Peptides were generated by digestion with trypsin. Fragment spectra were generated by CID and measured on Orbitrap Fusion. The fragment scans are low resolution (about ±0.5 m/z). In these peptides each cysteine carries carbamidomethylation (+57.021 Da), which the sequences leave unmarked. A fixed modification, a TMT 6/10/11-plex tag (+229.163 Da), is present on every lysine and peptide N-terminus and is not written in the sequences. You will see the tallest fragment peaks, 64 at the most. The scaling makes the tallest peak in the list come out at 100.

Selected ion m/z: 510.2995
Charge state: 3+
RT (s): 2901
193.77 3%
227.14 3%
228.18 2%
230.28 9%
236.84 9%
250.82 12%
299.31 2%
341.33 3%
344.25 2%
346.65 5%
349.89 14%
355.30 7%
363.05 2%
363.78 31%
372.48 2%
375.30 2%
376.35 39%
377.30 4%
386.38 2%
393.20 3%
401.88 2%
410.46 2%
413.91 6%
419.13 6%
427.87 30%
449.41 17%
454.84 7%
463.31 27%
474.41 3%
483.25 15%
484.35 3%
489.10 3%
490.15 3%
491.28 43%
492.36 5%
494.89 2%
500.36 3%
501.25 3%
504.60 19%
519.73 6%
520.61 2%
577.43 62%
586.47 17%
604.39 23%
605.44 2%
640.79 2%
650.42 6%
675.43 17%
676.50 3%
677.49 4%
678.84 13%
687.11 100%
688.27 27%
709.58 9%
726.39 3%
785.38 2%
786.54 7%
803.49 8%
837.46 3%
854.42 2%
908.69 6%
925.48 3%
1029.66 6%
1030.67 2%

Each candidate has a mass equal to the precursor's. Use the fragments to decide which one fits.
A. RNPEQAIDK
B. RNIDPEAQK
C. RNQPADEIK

RNPEQAIDK, listed as A. Tally of matched b and y ions: 20 for A, 8 for B and 10 for C.

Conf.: 0.99
Assigned peaks: 193.77 b1++ | 250.82 b2++ | 299.31 b3++ | 363.78 b4++ | 376.35 y1 | 377.30 y1 13C | 386.38 b1 | 427.87 b5++ | 463.31 b6++ | 483.25 b2-NH3 | 484.35 b2-NH3 13C | 491.28 y2 | 492.36 y2 13C | 500.36 b2 | 504.60 prec-H2O+++ | 519.73 b7++ | 577.43 b8++ | 586.47 y3-H2O | 604.39 y3 | 605.44 y3 13C | 675.43 y4 | 676.50 y4 13C | 726.39 b4 | 803.49 y5 | 837.46 b5-NH3 | 854.42 b5 | 925.48 b6 | 1029.66 y7 | 1030.67 y7 13C